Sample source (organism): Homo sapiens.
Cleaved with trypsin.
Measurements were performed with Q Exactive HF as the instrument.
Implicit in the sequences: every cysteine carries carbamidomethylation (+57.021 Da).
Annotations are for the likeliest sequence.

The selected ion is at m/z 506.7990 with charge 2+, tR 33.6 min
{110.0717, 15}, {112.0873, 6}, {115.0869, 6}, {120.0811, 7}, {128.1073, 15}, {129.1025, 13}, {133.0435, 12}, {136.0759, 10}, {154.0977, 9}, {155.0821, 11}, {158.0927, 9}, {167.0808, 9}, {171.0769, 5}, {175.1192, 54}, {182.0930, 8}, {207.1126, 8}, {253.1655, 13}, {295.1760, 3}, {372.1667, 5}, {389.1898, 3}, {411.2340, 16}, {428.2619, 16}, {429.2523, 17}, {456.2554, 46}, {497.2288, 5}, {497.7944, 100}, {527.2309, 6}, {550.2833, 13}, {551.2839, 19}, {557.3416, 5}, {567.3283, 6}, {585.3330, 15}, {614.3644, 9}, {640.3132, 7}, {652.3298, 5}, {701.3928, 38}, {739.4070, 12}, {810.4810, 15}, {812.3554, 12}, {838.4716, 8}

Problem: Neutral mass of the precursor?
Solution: 1011.583 Da [(m/z − 1.00728) × 2].

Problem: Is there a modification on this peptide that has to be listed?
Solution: The answer is yes: acetylation on the N-terminus.

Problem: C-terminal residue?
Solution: It is arginine (R).

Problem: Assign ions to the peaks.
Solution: {"175.12": "y1 +R", "428.26": "y4 +PGV", "614.36": "y6 +SV", "701.39": "y7 +S", "429.25": "y8(2+) +R", "585.33": "b5", "739.41": "b7 +PG", "838.47": "b8 +V", "158.09": "y1-NH3", "411.23": "y4-NH3", "295.18": "b2-NH3", "567.33": "b5-H2O", "128.11": "a1", "557.34": "a5", "810.48": "a8", "497.79": "parent-H2O(2+)", "155.08": "internal-PG", "112.09": "imm R-NH3"}

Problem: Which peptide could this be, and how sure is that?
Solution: [Acetyl]-LRSSVPGVR [0.85]

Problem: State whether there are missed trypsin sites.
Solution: n = 1; after R2.

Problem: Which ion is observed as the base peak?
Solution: Ion: parent-H2O(2+). m/z: 497.7944. Corresponds to the whole peptide after loss of water.